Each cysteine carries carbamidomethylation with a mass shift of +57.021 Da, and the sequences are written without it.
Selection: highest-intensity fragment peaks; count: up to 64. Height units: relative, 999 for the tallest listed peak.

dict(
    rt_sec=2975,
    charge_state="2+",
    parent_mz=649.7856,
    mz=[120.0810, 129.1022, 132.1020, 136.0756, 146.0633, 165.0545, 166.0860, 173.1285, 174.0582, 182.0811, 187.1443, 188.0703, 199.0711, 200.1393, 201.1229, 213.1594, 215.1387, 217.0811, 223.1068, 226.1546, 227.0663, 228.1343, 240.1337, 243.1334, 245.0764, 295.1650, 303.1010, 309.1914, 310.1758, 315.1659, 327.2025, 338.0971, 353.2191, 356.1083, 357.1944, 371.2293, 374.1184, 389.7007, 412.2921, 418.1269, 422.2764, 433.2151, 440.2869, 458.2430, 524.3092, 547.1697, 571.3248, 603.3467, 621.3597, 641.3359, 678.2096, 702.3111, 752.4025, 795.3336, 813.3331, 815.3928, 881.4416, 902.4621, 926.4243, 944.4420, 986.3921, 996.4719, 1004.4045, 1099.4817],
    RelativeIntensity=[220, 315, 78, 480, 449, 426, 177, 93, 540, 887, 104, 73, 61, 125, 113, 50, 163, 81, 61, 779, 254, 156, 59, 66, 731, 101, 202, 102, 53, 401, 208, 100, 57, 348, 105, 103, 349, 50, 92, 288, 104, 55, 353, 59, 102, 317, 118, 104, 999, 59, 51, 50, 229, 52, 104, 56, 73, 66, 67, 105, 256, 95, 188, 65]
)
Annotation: y5 at 621.36 | y1 at 182.08 | int(PK) at 226.15 | int(ED) at 245.08 | b1 at 174.06 | imm(Y) at 136.08 | a1 at 146.06 | int(PKTL) at 440.29 | int(EDE) at 374.12 | int(EDE-H2O) at 356.11 | b4 at 547.17 | b3 at 418.13 | b8-H2O at 986.39 | int(ED-H2O) at 227.07 | y6 at 752.40 | int(PKT) at 327.20 | b2 at 303.10 | b8 at 1004.40 | int(TL) at 215.14 | int(MPK) at 357.19 | y5-H2O at 603.35 | int(TL-CO) at 187.14 | int(PKT-H2O) at 309.19 | y4 at 524.31 | y2 at 295.17 | y8 at 996.47 | int(ED-CO) at 217.08 | y7 at 881.44 | b9-H2O at 1099.48 | int(MPKT) at 458.24 | b5 at 678.21
First choice: (+42.01)-MEDEMPKTLY
ID confidence: 0.99
Modifications: acetylation on the N-terminus
Formula: C56H87N11O20S2
Error: -0.3 ppm
Matched intensity: 71%
Bonds covered: 8 of 9
Source protein: Cytotoxic granule associated RNA binding protein TIA1 (TIA1, P31483)
Location: 1-10
Taxon: Homo sapiens

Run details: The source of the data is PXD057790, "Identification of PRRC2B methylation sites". The sample material stems from Homo sapiens. The study asks whether arginines in the RG-rich regions of the human RNA-binding protein PRRC2B are methylated. HA-tagged PRRC2B was immunoprecipitated from transfected HEK 293T cells, digested with chymotrypsin and analysed by LC-MS/MS to map methylated arginines. Recorded for this sample: strain: HEK 293T; extract: chymotrypsin digest. Proteins were cut into peptides with chymotrypsin. Peptides were fragmented with HCD and the spectra were recorded on Q Exactive.